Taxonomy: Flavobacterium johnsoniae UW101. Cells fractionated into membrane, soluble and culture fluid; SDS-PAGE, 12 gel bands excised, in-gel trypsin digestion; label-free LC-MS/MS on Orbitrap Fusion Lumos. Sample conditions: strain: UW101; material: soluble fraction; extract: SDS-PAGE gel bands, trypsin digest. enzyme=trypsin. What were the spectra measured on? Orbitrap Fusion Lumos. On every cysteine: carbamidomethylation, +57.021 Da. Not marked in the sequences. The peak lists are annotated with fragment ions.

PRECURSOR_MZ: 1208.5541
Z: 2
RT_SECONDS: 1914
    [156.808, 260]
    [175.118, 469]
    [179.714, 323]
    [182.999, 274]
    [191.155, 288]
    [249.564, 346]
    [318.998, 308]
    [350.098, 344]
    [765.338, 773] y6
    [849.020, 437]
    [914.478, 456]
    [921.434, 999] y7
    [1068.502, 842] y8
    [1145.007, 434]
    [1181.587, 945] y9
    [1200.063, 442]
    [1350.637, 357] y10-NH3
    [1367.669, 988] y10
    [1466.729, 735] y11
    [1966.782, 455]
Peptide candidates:
#1 AYKDENNDVWLFRPDENYK 90%
Modified residues: none
Chemical formula: C109H154N28O35
Monoisotopic mass: 2415.1131 Da
Error: -8.1 ppm
Protein match: Branched-chain-amino-acid aminotransferase (Fjoh_4770, A5FAK5)
Protein positions: 79-97
Residues the ladder does not order: A1-D8, P14-K19